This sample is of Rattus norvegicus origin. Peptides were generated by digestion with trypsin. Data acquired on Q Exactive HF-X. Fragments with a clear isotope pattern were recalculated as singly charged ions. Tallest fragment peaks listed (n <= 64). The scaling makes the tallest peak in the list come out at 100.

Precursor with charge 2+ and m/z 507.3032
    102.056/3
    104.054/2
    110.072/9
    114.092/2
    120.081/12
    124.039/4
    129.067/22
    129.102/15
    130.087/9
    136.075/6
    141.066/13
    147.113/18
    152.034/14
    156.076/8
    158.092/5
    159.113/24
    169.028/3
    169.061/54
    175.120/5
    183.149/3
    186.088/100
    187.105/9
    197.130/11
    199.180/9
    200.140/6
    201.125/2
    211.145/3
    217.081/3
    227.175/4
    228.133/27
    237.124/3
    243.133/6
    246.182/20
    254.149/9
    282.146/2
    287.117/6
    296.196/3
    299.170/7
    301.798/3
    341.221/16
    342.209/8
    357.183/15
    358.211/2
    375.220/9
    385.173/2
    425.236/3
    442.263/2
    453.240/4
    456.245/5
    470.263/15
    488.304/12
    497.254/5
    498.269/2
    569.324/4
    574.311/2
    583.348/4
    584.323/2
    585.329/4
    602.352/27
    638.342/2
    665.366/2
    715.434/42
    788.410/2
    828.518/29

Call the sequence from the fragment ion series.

Precursor neutral mass is 1012.592 Da (m/z 507.3032, charge state 2+).

y ions in order from the C-terminus, measured from water plus a proton (19.018):
y1 147.113: +128.095 = K
y2 246.182: +99.069 = V
y3 375.220: +129.038 = E
y4 488.304: +113.084 = L/I
y5 602.352: +114.048 = N
y6 715.434: +113.082 = L/I
y7 828.518: +113.084 = L/I
Subtracting the last y ion from MH+: 185.08 = a gap (could be A + N, or G + Q, in either order)

For the b series, read from the N-terminus and start from a proton (1.007):
b2 186.088: +185.081 = a gap (could be A + N, or G + Q, in either order)
b3 299.170: +113.082 = L/I

What the steps support is [185.081]LLNLEVK; they leave the rest open. Mass does not tell L from I, so L stands for either.

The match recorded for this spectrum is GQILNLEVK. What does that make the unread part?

GQ weighs 185.080, for the gap of 185.081.
Total: 1012.592 Da calculated, 1012.592 Da from the precursor.

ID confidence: secure, 99%
Fragment assignments:
102.056 imm(E)
129.102 y1-H2O
130.087 y1-NH3
147.113 y1
158.092 a2
169.061 b2-NH3
186.088 b2
199.180 internal IL-CO
200.140 internal LN-CO
227.175 internal IL
228.133 internal LN
243.133 internal LE
246.182 y2
282.146 b3-NH3
299.170 b3
375.220 y3
456.245 internal NLEV
470.263 internal LNLE
488.304 y4
585.329 y5-NH3
602.352 y5
715.434 y6
828.518 y7